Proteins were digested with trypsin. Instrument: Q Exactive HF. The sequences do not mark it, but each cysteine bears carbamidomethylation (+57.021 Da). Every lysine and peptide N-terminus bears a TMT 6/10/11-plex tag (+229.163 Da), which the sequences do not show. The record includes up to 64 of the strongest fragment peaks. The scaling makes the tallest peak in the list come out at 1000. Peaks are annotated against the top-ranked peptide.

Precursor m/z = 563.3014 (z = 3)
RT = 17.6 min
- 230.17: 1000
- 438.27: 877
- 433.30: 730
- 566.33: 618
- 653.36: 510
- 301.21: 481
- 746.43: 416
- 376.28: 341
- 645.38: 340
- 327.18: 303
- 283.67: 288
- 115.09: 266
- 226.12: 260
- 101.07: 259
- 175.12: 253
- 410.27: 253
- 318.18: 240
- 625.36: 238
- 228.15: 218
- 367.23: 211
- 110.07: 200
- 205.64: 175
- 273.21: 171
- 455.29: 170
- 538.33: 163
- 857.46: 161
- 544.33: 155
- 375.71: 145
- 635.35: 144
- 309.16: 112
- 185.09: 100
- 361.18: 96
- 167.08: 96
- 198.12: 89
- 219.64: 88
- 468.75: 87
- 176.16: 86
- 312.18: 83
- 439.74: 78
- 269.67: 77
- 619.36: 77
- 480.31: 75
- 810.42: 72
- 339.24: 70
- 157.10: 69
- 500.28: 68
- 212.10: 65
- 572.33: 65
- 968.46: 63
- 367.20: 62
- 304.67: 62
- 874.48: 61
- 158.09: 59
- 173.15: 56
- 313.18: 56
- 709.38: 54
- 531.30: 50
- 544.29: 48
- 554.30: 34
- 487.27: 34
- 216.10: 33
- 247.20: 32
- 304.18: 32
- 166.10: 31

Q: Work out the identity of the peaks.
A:
* 376.28 = y1
* 433.30 = y2
* 709.38 = y4
* 810.42 = y5
* 301.21 = b1
* 438.27 = b2
* 219.64 = b2 2+
* 566.33 = b3
* 283.67 = b3 2+
* 653.36 = b4
* 327.18 = b4 2+
* 375.71 = b5 2+
* 439.74 = b6 2+
* 544.33 = y3-H2O
* 645.38 = y4-CH4SO
* 746.43 = y5-CH4SO
* 874.48 = y6-CH4SO
* 635.35 = b4-H2O
* 318.18 = b4-H2O 2+
* 367.20 = b5-NH3 2+
* 273.21 = a1
* 410.27 = a2
* 538.33 = a3
* 625.36 = a4
* 157.10 = internal SP-CO
* 167.08 = internal SP-H2O
* 185.09 = internal SP
* 198.12 = internal PQ-CO
* 216.10 = internal QS
* 226.12 = internal PQ
* 101.07 = Imm-Q
* 110.07 = Imm-H
* 230.17 = intact tag

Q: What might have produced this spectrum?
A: AHQSPQTM(+15.99)EGK
Estimated probability: 0.99

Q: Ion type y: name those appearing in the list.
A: y1, y2, y4 and y5.

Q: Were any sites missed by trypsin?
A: Zero.

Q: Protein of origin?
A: Serine/threonine-protein phosphatase 6 regulatory subunit 1 (Ppp6r1, Q7TSI3), residues 814 to 824.

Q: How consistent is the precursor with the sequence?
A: A theoretical m/z of 563.2994 puts the error at +3.5 ppm.